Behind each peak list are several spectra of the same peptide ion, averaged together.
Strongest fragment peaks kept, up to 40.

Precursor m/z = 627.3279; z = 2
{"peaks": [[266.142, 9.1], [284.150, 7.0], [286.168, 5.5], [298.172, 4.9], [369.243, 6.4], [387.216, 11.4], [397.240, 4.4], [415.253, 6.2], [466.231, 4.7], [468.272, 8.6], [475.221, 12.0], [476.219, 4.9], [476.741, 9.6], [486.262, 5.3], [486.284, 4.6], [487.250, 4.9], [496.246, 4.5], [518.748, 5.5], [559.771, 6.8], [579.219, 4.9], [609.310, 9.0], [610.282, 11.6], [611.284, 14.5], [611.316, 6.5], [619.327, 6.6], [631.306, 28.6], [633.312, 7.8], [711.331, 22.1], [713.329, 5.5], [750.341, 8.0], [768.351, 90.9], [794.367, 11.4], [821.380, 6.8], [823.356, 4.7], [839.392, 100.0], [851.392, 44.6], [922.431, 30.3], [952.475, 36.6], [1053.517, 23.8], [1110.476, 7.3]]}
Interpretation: VTTIAGTGSAGYR
Confidence: 0.99
Modifications: none
Cleavages seen: 7 of 12
Matched peaks:
b3-18 284.15
int. TIA 286.17
int. TTIA 387.22
b4-18 397.24
b4 415.25
y4 466.23
b5-18 468.27
y10^2+ 476.74
b5 486.28
y11-17^2+ 518.75
y6 610.28
y7 711.33
y8-18 750.34
y8 768.35
y9-18 821.38
y9 839.39
y10 952.48
y11 1053.52

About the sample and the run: The sample under study is from Zea mays. The data were collected using CID fragmentation.